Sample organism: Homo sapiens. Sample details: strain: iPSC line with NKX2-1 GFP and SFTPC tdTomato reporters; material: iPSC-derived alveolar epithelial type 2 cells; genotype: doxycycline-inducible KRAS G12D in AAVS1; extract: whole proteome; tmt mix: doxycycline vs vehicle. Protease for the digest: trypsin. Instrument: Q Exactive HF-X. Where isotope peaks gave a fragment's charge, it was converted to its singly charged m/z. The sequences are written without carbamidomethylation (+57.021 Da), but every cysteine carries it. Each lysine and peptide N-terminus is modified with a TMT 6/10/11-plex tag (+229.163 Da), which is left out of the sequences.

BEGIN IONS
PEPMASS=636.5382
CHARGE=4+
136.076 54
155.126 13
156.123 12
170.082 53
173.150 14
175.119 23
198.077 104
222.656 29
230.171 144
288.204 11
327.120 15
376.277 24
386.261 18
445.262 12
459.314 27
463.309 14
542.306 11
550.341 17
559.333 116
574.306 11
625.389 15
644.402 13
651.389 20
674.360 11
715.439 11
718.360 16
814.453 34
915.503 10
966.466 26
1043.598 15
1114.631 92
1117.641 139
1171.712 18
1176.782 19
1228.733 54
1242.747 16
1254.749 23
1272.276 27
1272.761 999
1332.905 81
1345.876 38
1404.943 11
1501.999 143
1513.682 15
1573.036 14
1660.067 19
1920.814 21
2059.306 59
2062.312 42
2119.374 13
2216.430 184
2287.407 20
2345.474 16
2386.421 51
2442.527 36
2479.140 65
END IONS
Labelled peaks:
| m/z | ion |
|---|---|
| 175.119 | y1 +R |
| 288.204 | y2 +L |
| 222.656 | y3^2 +R |
| 559.333 | y4 +D |
| 674.360 | y5 +D |
| 966.466 | y7 +YE |
| 445.262 | b2 +SQ |
| 574.306 | b3 +E |
| 718.360 | b5 +SG |
| 542.306 | y4-NH3 |
| 1513.682 | b11-CH4SO |
| 1920.814 | b14-CH4SO |
| 136.076 | Imm-Y |
| 230.171 | tag ion |
Proposed peptide: SQESGYYDRM(ox)DYEDDRLR
Estimated probability: 0.90
Formula: C103[13C]4H160N29[15N]O40S
Theoretical neutral mass: 2542.1233 Da
Intensity explained: 16%
Cleavages seen: 9 of 17
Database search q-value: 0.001
From protein: Matrin-3 (MATR3, P43243)
Residues: 208-225
Protein's organism: Homo sapiens
Observed mass: 2542.124 Da
Order not shown by the fragments: S1-Q2, S4-G5, Y6-D11, Y12-E13